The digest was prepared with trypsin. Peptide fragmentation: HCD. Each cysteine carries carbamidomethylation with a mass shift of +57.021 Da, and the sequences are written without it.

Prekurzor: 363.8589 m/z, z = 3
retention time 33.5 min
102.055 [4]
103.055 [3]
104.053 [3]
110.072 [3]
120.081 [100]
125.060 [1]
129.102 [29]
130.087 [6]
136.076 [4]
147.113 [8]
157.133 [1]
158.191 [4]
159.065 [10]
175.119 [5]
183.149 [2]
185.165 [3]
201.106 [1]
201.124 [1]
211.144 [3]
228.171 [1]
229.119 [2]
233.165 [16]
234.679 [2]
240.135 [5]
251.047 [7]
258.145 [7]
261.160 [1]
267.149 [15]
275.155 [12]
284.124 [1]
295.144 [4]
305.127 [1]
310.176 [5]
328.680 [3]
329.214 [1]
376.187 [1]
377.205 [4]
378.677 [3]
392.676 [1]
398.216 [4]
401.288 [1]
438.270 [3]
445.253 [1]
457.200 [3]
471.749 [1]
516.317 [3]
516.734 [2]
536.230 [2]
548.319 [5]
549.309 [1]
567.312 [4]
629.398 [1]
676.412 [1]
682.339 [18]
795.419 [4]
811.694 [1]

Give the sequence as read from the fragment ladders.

Precursor neutral mass is 1088.555 Da (m/z 363.8589, charge state 3+).

With water plus a proton (19.018) as the starting point, the y ladder from the C-terminus reads:
y1 147.113: +128.095 = K
y2 310.176: +163.063 = Y
y3 438.270: +128.094 = K
y4 567.312: +129.042 = E
y5 682.339: +115.027 = D
y6 795.419: +113.080 = L/I
Last y ion to whole peptide (MH+): 294.14 = a gap consistent with F + F

Reading, N- to C-terminus: <294.14>LDEKYK (unresolved stretches are given as masses). L stands for leucine or isoleucine, which have the same mass.

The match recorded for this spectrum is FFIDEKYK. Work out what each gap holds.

294.14: FF, 294.137 by calculation
The peptide's calculated mass is 1088.554 Da.

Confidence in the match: 0.99
What each peak is: y1 147.113, y2 310.176, y3 438.270, y4 567.312, y5 682.339, y6 795.419, y6++ 398.216, y7++ 471.749, b2 295.144, y1-H2O 129.102, y1-NH3 130.087, y4-H2O++ 275.155, a2 267.149, ID-CO internal 201.124, ID internal 229.119, FI-CO internal 233.165, EK-H2O internal 240.135, EK internal 258.145, FI internal 261.160, FID internal 376.187, DEKY internal 536.230, immonium E 102.055, immonium F 120.081, immonium Y 136.076